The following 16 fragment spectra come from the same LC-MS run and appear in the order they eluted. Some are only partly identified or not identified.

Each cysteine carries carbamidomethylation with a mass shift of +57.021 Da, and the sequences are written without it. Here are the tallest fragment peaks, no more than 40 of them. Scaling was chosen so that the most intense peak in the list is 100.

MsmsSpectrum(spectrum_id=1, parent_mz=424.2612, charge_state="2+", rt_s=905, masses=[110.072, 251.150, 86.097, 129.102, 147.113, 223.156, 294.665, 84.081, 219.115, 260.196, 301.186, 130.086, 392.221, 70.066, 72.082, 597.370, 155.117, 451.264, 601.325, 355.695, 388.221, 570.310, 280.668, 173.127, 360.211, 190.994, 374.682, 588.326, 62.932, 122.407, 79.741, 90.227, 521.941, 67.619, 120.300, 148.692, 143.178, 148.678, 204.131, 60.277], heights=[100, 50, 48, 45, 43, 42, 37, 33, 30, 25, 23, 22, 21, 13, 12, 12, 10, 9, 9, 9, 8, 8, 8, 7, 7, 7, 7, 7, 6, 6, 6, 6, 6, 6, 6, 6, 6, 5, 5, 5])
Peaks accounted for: [(147.113, "y(1)"), (260.196, "y(2)"), (597.370, "y(5)"), (251.150, "b(2)"), (451.264, "b(4)"), (588.326, "b(5)"), (294.665, "b(5)^2"), (129.102, "y(1)-18"), (130.086, "y(1)-17"), (570.310, "b(5)-18"), (223.156, "a(2)"), (72.082, "Imm-V"), (84.081, "Imm-K-17"), (86.097, "Imm-L/I"), (110.072, "Imm-H")]
Call: HLVTHLK [30%]
Precursor neutral mass: 846.508 Da

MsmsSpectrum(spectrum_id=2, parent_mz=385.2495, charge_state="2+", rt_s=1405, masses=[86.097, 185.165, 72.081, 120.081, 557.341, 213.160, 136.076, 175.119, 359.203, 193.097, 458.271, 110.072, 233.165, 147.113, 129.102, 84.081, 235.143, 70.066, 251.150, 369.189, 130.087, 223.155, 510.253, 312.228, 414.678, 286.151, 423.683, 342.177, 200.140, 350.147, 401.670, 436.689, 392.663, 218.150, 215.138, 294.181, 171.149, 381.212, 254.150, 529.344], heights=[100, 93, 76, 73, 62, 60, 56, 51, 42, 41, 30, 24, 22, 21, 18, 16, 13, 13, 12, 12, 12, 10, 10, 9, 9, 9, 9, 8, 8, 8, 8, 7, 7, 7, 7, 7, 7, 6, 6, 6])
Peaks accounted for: [(175.119, "y(1)"), (359.203, "y(3)"), (458.271, "y(4)"), (557.341, "y(5)"), (213.160, "b(2)"), (312.228, "b(3)"), (342.177, "y(3)-17"), (185.165, "a(2)"), (70.066, "Imm-P"), (72.081, "Imm-V"), (86.097, "Imm-L/I")]
Call: VLVVPSR [60%]
Precursor neutral mass: 768.484 Da

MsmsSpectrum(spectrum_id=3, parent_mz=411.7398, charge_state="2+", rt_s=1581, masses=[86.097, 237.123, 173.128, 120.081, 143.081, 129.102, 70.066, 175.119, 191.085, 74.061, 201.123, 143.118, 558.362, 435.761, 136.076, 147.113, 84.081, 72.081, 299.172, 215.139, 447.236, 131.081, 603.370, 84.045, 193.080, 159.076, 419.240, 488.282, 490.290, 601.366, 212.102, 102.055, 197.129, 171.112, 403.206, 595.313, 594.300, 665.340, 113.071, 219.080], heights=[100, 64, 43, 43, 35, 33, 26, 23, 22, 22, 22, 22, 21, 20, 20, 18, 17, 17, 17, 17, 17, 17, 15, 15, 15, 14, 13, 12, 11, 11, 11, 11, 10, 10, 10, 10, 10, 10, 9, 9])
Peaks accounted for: no ion series assigned
Call: no reliable match
Precursor neutral mass: 821.465 Da

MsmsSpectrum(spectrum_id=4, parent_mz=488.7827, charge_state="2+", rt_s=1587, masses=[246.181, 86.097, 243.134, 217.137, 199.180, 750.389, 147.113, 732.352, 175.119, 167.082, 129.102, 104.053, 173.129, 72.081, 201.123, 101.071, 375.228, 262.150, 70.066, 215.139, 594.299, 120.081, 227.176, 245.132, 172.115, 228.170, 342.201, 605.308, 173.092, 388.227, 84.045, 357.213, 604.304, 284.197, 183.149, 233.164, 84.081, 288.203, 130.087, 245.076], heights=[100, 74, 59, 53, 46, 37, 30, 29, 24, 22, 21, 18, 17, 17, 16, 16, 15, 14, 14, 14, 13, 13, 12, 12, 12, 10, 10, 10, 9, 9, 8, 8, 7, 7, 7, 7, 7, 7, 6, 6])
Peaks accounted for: [(175.119, "y(1)"), (594.299, "y(5)"), (750.389, "y(7)"), (227.176, "b(2)"), (284.197, "b(3)"), (199.180, "a(2)"), (72.081, "Imm-V"), (86.097, "Imm-L/I")]
Call: IIGVAANYR [55%]
Precursor neutral mass: 975.551 Da

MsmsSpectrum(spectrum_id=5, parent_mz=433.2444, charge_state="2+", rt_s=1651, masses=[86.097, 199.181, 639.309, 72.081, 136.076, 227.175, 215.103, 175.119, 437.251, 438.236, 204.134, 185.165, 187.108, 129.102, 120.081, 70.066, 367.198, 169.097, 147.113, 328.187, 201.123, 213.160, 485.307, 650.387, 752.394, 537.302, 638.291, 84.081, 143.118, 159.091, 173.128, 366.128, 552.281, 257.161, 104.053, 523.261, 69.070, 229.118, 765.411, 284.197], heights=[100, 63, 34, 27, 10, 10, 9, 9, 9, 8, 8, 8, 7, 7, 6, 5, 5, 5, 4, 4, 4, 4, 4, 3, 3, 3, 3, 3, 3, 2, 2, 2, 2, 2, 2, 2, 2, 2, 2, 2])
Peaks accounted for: [(175.119, "y(1)"), (437.251, "y(3)"), (552.281, "y(4)"), (639.309, "y(5)"), (752.394, "y(6)"), (227.175, "b(2)"), (257.161, "y(2)-17"), (199.181, "a(2)"), (173.128, "internal IS-28"), (201.123, "internal IS"), (366.128, "internal SDY"), (72.081, "Imm-V"), (86.097, "Imm-L/I"), (136.076, "Imm-Y")]
Call: LISDYVR [80%]
Precursor neutral mass: 864.474 Da

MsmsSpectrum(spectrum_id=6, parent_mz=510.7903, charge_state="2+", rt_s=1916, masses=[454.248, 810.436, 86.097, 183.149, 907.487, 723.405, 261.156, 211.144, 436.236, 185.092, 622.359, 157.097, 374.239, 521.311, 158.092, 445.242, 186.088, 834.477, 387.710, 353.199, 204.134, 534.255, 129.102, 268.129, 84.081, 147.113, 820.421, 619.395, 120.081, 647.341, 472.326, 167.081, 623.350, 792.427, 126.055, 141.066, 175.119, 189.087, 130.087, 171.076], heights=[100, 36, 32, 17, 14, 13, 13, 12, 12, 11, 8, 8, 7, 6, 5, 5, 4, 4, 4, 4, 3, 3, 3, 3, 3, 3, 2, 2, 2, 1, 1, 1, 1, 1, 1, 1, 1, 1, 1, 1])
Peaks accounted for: no ion series assigned
Call: unknown
Precursor neutral mass: 1019.566 Da

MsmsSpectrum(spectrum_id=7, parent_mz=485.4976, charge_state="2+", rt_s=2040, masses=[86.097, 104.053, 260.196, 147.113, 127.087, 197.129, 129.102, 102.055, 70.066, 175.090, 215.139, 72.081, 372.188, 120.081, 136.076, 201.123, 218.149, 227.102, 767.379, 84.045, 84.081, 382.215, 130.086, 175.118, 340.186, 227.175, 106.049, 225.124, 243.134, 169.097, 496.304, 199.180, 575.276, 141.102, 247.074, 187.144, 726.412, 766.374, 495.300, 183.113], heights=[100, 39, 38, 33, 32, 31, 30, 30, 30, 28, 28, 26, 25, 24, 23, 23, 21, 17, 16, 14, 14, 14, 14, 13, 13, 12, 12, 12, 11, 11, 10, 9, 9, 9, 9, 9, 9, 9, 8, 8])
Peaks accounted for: no ion series assigned
Call: no peptide assigned
Precursor neutral mass: 968.981 Da

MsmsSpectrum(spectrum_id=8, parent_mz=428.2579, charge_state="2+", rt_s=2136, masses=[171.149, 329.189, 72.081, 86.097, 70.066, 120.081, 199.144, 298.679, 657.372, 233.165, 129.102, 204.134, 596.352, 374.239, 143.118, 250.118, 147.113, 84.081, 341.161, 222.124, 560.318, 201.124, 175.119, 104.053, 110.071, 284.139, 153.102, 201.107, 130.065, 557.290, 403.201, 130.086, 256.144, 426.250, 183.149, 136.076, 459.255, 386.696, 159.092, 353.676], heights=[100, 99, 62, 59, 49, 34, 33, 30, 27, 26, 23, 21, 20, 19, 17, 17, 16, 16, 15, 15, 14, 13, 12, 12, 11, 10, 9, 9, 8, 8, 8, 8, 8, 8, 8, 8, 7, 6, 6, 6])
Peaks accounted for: [(147.113, "y(1)"), (204.134, "y(2)"), (374.239, "y(4)"), (560.318, "y(5)"), (657.372, "y(6)"), (329.189, "y(6)^2"), (199.144, "b(2)"), (129.102, "y(1)-18"), (130.086, "y(1)-17"), (171.149, "a(2)"), (256.144, "internal PW-28"), (284.139, "internal PW"), (341.161, "internal PWG"), (70.066, "Imm-P"), (72.081, "Imm-V"), (84.081, "Imm-K-17"), (86.097, "Imm-L/I"), (159.092, "Imm-W")]
Call: VVPWGIGK [90%]
PTMs: none | Bond coverage: 5 of 7 | Protein match: Uncharacterized protein (PSYICH_LOCUS12192, A0A9P0D3C7) | Precursor neutral mass: 854.501 Da

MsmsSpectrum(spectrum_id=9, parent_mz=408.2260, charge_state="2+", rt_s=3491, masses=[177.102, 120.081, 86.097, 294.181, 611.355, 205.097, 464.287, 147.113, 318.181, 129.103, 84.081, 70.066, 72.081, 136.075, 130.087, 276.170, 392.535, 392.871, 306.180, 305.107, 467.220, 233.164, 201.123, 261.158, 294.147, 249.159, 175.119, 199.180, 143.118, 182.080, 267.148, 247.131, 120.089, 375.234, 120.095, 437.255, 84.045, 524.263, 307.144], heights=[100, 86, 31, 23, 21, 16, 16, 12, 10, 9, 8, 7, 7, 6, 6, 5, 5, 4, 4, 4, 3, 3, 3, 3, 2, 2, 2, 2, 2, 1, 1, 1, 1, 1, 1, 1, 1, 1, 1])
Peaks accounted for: [(147.113, "y(1)"), (294.181, "y(2)"), (464.287, "y(4)"), (611.355, "y(5)"), (306.180, "y(5)^2"), (205.097, "b(2)"), (129.103, "y(1)-18"), (130.087, "y(1)-17"), (276.170, "y(2)-18"), (177.102, "a(2)"), (233.164, "internal IF-28"), (261.158, "internal IF"), (318.181, "internal FGI"), (84.081, "Imm-K-17"), (86.097, "Imm-L/I"), (120.081, "Imm-F")]
Call: GFFGIFK [60%]
Precursor neutral mass: 814.437 Da

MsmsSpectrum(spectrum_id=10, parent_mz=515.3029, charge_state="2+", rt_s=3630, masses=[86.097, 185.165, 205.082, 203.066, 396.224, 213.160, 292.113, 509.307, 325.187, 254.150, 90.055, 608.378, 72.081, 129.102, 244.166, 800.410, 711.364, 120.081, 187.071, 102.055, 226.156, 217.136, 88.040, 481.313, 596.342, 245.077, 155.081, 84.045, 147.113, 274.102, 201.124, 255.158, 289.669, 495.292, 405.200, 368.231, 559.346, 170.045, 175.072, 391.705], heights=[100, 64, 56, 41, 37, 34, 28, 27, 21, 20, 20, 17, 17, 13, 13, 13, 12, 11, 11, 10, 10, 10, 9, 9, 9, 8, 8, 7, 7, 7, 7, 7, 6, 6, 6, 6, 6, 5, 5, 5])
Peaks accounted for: no ion series assigned
Call: no reliable match
Precursor neutral mass: 1028.591 Da

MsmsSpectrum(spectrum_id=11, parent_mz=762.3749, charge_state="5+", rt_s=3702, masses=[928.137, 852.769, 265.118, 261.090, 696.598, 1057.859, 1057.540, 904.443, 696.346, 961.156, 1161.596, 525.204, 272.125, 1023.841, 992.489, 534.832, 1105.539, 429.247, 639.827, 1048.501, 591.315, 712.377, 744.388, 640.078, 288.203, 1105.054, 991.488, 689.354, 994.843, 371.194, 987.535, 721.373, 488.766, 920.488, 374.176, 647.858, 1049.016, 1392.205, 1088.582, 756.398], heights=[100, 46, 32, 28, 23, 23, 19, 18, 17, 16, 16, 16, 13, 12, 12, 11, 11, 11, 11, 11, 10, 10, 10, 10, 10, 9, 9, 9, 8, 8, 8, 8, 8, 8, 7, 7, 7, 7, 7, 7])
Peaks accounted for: [(689.354, "y(11)^2"), (904.443, "y(15)^2"), (1048.501, "y(17)^2"), (1105.054, "y(18)^2"), (1161.596, "y(19)^2"), (852.769, "y(21)^3"), (928.137, "y(23)^3"), (961.156, "y(24)^3"), (994.843, "y(25)^3"), (1023.841, "y(26)^3"), (1057.540, "y(27)^3"), (265.118, "b(2)"), (525.204, "b(4)"), (1105.539, "b(10)-18"), (992.489, "b(17)-17^2"), (261.090, "internal ME"), (374.176, "internal MEI")]
Call: TYMEITSTVPEPHLICKPFADAEEIYRPMVNR [90%]
PTMs: only the fixed ones | Bond coverage: 13 of 31 | Protein match: Xylulose kinase (PSYICH_LOCUS7459, A0A9P0CWN6) | Precursor neutral mass: 3806.838 Da

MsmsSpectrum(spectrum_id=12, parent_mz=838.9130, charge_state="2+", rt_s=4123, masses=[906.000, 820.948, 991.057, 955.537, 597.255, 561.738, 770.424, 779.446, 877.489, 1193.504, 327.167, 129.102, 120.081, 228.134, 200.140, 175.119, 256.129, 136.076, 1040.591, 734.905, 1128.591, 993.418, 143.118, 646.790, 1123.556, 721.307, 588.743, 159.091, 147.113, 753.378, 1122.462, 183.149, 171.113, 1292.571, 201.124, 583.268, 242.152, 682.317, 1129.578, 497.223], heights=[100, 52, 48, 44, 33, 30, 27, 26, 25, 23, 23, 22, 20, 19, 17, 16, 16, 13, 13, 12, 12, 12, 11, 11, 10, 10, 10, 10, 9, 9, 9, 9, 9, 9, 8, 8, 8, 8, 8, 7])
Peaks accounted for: no ion series assigned
Call: unknown
Precursor neutral mass: 1675.811 Da

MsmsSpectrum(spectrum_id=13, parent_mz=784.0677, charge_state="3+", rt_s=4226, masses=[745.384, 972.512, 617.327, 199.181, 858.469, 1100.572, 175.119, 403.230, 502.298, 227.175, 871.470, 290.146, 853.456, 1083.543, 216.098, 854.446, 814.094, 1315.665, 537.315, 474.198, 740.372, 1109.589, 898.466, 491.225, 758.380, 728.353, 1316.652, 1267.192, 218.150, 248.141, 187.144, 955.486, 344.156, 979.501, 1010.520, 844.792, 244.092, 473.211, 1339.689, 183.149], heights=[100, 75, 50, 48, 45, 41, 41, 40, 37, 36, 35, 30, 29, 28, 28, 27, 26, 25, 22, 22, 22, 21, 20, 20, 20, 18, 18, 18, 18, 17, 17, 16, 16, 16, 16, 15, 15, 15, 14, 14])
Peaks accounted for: no ion series assigned
Call: no peptide assigned
Precursor neutral mass: 2349.181 Da
Several fragments fit a peptide of similar m/z: QFNTPIGLYSQQNIQDVLDR, charge 3, m/z 783.73; its peaks: y(1) 175.119, y(2) 290.146, y(3) 403.230, b(4) 491.225, y(4) 502.298, y(5) 617.327, y(6) 745.384, b(7) 758.380, y(7) 858.469, b(8) 871.470, y(8) 972.512, y(9) 1100.572, y(11) 1315.665

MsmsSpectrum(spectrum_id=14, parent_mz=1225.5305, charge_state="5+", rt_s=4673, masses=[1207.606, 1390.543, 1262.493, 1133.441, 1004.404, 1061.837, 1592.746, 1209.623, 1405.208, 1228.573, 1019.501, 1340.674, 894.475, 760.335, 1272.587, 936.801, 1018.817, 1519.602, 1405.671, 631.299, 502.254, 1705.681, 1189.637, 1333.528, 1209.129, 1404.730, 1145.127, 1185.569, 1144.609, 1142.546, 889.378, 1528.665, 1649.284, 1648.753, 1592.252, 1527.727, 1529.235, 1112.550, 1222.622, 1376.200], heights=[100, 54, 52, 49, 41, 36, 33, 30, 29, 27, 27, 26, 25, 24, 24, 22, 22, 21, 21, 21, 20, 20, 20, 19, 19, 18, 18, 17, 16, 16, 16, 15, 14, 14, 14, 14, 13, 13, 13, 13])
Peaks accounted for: no ion series assigned
Call: no confident match
Precursor neutral mass: 6122.616 Da

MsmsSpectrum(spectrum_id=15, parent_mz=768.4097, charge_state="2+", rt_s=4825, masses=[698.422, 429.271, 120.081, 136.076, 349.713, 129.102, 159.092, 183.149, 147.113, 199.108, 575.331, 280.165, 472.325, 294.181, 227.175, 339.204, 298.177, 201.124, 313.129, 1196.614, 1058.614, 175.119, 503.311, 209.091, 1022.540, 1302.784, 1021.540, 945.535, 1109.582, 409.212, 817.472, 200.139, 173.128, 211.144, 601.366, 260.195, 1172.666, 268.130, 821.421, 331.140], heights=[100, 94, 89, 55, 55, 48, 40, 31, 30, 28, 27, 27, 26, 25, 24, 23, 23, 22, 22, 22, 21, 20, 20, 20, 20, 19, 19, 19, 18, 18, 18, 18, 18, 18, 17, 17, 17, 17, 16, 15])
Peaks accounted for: [(147.113, "y(1)"), (260.195, "y(2)"), (817.472, "y(7)"), (945.535, "y(8)"), (1058.614, "y(9)"), (331.140, "b(3)"), (129.102, "y(1)-18"), (313.129, "b(3)-18"), (120.081, "Imm-F"), (159.092, "Imm-W")]
Call: GSWFIQSLVEELK [90%]
PTMs: none | Bond coverage: 6 of 12 | Protein match: Caspase-1 (PSYICH_LOCUS2600, A0A9P0G9E9) | Precursor neutral mass: 1534.805 Da

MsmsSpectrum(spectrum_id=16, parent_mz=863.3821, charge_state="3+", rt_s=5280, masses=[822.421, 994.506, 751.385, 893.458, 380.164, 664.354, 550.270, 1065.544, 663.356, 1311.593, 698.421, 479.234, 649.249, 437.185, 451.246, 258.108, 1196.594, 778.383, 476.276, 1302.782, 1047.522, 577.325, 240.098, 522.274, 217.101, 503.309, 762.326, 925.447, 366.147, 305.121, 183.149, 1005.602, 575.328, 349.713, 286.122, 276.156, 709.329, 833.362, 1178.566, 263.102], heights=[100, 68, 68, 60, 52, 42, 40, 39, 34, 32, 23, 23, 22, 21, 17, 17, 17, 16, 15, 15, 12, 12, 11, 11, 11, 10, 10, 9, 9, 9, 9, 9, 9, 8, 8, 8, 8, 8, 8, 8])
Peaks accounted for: no ion series assigned
Call: unassigned
Precursor neutral mass: 2587.124 Da

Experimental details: The sample originates from Psylliodes chrysocephalus. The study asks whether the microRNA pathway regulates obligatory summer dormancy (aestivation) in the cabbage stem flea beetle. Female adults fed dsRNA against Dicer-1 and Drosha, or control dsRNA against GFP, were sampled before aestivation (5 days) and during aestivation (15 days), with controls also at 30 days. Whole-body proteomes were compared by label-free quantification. The proteins underwent trypsin digestion. Fragmentation by HCD; spectra measured on Q Exactive.